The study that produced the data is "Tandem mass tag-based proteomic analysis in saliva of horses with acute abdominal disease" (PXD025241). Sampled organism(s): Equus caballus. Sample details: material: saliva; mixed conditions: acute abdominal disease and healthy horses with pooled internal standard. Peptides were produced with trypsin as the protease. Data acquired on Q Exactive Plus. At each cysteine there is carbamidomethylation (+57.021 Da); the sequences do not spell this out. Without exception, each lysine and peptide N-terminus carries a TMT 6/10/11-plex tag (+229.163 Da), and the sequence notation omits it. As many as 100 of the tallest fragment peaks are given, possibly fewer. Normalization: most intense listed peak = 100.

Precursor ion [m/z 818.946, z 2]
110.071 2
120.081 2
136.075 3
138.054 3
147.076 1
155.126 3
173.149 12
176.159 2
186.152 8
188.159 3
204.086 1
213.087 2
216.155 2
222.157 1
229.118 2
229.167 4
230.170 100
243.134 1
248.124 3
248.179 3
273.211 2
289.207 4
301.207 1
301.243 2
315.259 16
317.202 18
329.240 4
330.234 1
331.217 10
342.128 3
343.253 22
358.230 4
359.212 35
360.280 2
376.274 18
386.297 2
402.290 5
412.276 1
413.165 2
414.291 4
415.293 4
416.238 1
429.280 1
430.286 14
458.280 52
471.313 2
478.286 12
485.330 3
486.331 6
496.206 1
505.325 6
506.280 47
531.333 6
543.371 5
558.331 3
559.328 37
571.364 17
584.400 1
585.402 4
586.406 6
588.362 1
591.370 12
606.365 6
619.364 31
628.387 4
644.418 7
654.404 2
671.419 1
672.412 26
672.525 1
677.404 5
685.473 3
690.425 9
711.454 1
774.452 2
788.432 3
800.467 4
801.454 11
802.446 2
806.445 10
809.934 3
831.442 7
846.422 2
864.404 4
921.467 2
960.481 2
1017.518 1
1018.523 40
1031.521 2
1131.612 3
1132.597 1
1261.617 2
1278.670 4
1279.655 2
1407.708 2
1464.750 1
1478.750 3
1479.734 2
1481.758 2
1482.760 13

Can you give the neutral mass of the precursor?
Using (m/z − 1.00728) × 2, the mass is 1635.877 Da.

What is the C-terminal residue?
Lysine (K)

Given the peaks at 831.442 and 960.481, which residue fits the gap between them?
Gap 129.039: glutamate (E), residue mass 129.043.

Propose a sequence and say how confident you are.
EFIPDEATEK (99%)

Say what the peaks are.
120.081,imm(F)
230.170,cleaved tag
331.217,a1
342.128,int PDE
359.212,b1
376.274,y1
413.165,int PDEA
478.286,a2
506.280,b2
591.370,a3
606.365,y3
619.364,b3
677.404,y4
788.432,y5-H2O
806.445,y5
809.934,precursor-H2O^2
831.442,b5
921.467,y6
960.481,b6
1018.523,y7
1031.521,b7
1131.612,y8
1261.617,b9
1278.670,y9

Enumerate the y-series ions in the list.
y1, y3, y4, y5, y6, y7, y8 and y9.

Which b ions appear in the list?
b1, b2, b3, b5, b6, b7 and b9.